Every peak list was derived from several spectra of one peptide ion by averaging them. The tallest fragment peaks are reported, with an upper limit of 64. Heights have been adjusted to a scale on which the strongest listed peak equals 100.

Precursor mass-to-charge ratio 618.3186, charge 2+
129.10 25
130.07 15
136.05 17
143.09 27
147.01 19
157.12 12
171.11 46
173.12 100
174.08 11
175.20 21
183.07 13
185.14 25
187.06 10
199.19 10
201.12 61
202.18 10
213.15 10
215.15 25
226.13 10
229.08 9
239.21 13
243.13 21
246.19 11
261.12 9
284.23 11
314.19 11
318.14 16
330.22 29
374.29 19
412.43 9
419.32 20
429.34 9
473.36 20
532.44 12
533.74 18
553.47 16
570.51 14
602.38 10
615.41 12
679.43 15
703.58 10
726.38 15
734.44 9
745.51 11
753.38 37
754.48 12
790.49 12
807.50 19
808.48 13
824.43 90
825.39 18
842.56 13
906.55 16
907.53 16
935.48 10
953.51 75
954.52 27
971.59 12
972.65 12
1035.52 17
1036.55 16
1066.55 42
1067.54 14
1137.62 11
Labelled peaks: {"a2": 173.12, "b2": 201.12, "b3": 330.22, "y1-H2O": 129.10, "y2-H2O": 243.13, "y4": 419.32, "y1": 147.01, "y7": 807.50, "y9": 1035.52, "y8": 906.55, "y3": 318.14, "y6": 679.43, "b2-H2O": 183.07, "y5": 532.44, "y2": 261.12, "b4": 429.34}
Candidate sequences:
- SLEVQM(ox)LTGNK (confidence 99%)
Elemental formula: C51H90N14O19S
Monoisotopic mass: 1234.6227 Da
Explained intensity: 31%
Bonds covered: 9 of 10
Order not fixed by the main ion series: S1-L2

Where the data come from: Sample from Zea mays. Fragmented by HCD. Fragment m/z values are accurate only to about 0.5.